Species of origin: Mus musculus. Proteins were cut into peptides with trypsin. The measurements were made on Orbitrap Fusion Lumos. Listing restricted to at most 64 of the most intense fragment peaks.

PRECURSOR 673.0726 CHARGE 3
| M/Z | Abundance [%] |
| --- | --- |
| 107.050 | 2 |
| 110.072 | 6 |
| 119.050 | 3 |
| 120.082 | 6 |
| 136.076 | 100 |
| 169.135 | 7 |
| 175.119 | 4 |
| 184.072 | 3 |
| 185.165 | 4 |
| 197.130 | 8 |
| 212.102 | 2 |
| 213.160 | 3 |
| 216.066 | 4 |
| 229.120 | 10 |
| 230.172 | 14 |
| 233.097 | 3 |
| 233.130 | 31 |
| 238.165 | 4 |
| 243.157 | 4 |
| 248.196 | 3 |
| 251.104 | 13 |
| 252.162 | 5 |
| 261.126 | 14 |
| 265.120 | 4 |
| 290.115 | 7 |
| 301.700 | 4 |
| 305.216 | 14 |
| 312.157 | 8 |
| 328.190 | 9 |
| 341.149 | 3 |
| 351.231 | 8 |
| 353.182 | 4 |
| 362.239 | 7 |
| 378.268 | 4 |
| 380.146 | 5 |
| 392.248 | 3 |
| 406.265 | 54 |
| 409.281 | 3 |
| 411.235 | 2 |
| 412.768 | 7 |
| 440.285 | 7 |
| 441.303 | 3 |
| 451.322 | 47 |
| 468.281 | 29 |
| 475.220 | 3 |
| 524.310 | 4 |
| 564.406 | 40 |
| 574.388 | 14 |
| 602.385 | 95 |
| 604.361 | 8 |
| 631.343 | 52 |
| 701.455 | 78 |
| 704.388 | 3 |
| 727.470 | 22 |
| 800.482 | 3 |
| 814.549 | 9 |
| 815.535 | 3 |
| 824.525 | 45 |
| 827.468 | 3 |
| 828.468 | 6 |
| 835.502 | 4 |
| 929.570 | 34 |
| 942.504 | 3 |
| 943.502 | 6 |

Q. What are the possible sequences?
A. [+304.2071]-TPVVIDYTPYLK[+304.2071] [0.99]

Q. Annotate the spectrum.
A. 136.076 is immonium Y; 169.135 is internal PV-CO; 185.165 is internal VI-CO; 197.130 is internal PV; 213.160 is internal VI; 229.120 is internal ID; 233.130 is internal PY-CO; 261.126 is internal PY; 265.120 is internal YT; 305.216 is intact tag; 328.190 is internal VID; 378.268 is a1; 380.146 is internal DYT; 406.265 is b1; 409.281 is internal PVVI; 412.768 is y4++; 451.322 is y1; 524.310 is internal PVVID; 564.406 is y2; 574.388 is a3; 602.385 is b3; 701.455 is b4; 727.470 is y3; 824.525 is y4; 929.570 is b6

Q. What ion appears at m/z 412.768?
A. m/z 412.768: y4++, the last 4 residues (PYLK), charge 2+.